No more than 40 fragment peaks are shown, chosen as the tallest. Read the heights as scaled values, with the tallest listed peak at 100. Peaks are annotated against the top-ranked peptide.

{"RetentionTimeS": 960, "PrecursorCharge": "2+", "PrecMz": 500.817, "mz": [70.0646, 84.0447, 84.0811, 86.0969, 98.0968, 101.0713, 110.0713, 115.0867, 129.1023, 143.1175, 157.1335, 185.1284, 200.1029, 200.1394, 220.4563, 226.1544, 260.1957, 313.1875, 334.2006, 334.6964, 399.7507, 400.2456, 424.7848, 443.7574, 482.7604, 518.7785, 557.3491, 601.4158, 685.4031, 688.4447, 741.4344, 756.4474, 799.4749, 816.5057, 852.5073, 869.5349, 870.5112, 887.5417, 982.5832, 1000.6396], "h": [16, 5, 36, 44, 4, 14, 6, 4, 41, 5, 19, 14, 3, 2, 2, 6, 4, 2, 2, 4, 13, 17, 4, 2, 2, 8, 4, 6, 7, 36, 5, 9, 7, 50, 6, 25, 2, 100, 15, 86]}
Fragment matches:
mz,ion
84.0447,imm. Q-NH3
84.0811,imm. K-NH3
86.0969,imm. L/I
101.0713,imm. Q
157.1335,a2
185.1284,b2
200.1029,internal-AQ
260.1957,y2
313.1875,b3
399.7507,y7-H2O 2+
400.2456,y7-NH3 2+
601.4158,y5
688.4447,y6
741.4344,b7
799.4749,y7-NH3
816.5057,y7
852.5073,b8-NH3
869.5349,b8
870.5112,y8-NH3
887.5417,y8
Candidate peptides: {"IAQSGRKKL": "confident"}
Modified residues: none
Intensity explained: 64%
From protein: Contactin-associated protein 1 (CNTNAP1, P78357)
Residues: 423-431
Precursor neutral mass: 999.619 Da
Order not fixed by the main ion series: G5-K7

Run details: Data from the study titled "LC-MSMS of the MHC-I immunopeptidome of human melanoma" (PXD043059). This one is from Homo sapiens. Conditions of this sample: extract: MHC class I immunoprecipitated peptides. There was no protease digestion in this experiment. Source instrument: orbitrap.